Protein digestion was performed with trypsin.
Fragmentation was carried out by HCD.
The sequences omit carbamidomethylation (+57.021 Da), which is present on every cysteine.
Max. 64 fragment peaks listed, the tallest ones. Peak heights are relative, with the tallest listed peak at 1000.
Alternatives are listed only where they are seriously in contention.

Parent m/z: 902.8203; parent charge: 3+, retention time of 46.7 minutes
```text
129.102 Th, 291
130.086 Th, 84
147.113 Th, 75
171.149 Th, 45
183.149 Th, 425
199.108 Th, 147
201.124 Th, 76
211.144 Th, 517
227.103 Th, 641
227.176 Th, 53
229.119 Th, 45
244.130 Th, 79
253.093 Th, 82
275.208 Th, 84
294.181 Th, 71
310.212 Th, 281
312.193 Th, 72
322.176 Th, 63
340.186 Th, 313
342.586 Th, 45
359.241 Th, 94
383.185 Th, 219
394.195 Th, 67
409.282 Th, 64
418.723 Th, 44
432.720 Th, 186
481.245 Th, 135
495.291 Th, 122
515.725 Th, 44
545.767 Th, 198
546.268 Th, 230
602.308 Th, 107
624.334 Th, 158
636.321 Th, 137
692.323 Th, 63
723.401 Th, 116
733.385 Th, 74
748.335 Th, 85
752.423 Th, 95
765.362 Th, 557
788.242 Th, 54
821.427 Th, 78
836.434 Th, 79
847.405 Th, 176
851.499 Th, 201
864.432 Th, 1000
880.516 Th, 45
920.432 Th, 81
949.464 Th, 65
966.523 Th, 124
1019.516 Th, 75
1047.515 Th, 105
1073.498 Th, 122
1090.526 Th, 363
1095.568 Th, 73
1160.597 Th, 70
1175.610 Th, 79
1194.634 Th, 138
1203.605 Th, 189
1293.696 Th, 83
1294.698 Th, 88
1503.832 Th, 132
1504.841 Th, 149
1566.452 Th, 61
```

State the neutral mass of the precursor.
2705.439 Da, obtained as 3 × (m/z − 1.00728).

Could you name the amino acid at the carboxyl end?
It is lysine (K).

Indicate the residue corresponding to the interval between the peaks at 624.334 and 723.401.
The gap comes to 99.067. The residue that fits is valine (V), residue mass 99.068.

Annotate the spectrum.
y1 = 147.11; y2 = 275.21; y4 = 495.29; y5 = 624.33; y6 = 723.40; y7 = 851.50; y8 = 966.52; y9 = 1095.57; y10 = 1194.63; y11 = 1293.70; y13 = 1503.83; y13^2+ = 752.42; b3 = 394.20; b5 = 636.32; b6 = 765.36; b6^2+ = 383.19; b7 = 864.43; b7^2+ = 432.72; b8^2+ = 481.25; b9 = 1090.53; b9^2+ = 545.77; b10 = 1203.61; b10^2+ = 602.31; y1-H2O = 129.10; y1-NH3 = 130.09; y22-H2O^2+ = 1294.70; b6-NH3 = 748.34; b7-NH3 = 847.41; b9-NH3 = 1073.50; a7 = 836.43; a10 = 1175.61; int. LP-CO = 183.15; int. PE-CO = 199.11; int. EV-CO = 201.12; int. LP = 211.14; int. PE = 227.10; int. EV = 229.12; int. DK = 244.13; int. PLV = 310.21; int. PEL-H2O = 322.18; int. PEL = 340.19; int. PLVV = 409.28; b9^2+ iso1 = 546.27; y13 iso1 = 1504.84

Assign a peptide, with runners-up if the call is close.
[Carbamyl]-GHRIEEVPELPLVVEDKVEGYKK
Estimated probability: 99%

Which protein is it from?
Large ribosomal subunit protein uL4 (RPL4, P36578), residues 141 to 163.

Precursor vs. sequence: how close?
The error is +0.1 ppm, given a calculated m/z of 902.8202.